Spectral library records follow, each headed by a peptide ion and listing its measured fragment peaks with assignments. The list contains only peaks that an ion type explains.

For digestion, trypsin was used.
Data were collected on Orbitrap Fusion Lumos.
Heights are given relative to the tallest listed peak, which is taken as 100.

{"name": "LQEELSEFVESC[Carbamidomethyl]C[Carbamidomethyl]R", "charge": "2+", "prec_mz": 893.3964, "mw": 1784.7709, "masses": [158.092,175.119,225.123,242.149,582.211,711.251,810.316,957.388,1086.431,1173.458,1286.545,1415.576], "heights": [18,86,28,100,36,29,24,58,41,89,40,17], "annotation": ["y1-NH3","y1","b2-NH3","b2","y4","y5","y6","y7","y8","y9","y10","y11"]}
Conf.: 99%

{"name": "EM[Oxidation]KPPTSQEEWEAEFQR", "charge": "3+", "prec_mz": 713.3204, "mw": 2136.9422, "masses": [101.071,102.055,159.092,175.119,213.087,216.098,276.136,277.084,303.177,316.130,433.220,450.241,579.288,640.296,650.324,682.325,761.356,779.367,897.417,931.434,965.444,1076.470,1094.480,1155.487,1223.536,1733.777], "heights": [5,19,50,13,7,10,8,8,9,7,7,29,33,9,100,15,22,94,15,6,85,6,19,8,18,28], "annotation": ["imm. Q","a1","imm. W","y1","b2-CH4SO","int(SQ)","int(M[Oxidation]K)","b2","y2","int(EW)","y3-NH3","y3","y4","int(PPTSQE)","y5","b6-H2O","y6-H2O","y6","b8-H2O","y15²⁺","y7","y8-H2O","y8","b10-H2O","y9","y14"]}
Conf.: 99%

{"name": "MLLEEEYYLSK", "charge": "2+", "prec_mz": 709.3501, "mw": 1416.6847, "masses": [104.052,129.102,136.075,147.112,199.180,201.123,215.138,217.136,227.175,234.143,243.133,245.131,259.092,293.114,327.134,347.227,358.215,372.178,422.156,501.220,510.296,673.362,802.401,913.434,931.443,1060.480,1173.566,1286.630], "heights": [11,4,10,7,5,4,10,100,4,12,11,39,7,5,3,11,6,4,4,5,12,9,9,3,21,28,39,4], "annotation": ["imm. M","y1-H2O","imm. Y","y1","int(LL-CO)","int(LS)","int(LE-CO)","a2","int(LL)","y2","int(LE)","b2","int(EE)","int(EY)","int(YY)","y3","b3","int(LEE)","int(EEY)","int(LEEE)","y4","y5","y6","y7-H2O","y7","y8","y9","y10"]}
Conf.: 99%